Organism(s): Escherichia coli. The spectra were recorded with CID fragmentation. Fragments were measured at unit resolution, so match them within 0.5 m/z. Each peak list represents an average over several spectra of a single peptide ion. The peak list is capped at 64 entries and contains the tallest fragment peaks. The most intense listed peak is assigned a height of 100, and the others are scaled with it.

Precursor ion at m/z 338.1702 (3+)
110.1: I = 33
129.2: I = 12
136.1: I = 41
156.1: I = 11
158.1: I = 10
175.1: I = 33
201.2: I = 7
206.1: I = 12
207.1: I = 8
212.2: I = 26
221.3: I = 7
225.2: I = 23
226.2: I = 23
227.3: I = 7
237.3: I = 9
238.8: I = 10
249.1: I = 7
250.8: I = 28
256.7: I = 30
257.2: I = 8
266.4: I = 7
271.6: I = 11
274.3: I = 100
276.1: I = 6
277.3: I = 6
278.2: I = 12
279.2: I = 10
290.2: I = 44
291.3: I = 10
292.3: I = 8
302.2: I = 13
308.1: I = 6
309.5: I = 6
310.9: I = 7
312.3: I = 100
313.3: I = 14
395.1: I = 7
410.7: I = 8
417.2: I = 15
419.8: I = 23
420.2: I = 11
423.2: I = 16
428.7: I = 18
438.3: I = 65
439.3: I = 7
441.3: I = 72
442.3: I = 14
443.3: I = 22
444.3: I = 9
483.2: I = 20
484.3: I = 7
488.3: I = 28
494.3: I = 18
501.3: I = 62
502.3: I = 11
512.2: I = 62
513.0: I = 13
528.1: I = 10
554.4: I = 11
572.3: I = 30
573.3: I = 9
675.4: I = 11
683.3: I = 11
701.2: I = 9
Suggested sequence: HSLYAEHR
Conf.: 99%
PTMs: none
Calculated mass: 1011.4886 Da
Explained peaks: 110.1 Imm-H; 136.1 Imm-Y; 158.1 y1-NH3; 175.1 y1; 221.3 y3^2+; 225.2 b2; 256.7 y4^2+; 312.3 y2; 395.1 y6^2+; 410.7 b7-H2O^2+; 419.8 b7^2+; 438.3 y7^2+; 441.3 y3; 442.3 y3 M+1; 501.3 b4; 502.3 b4 M+1; 512.2 y4; 572.3 b5; 573.3 b5 M+1; 675.4 y5; 701.2 b6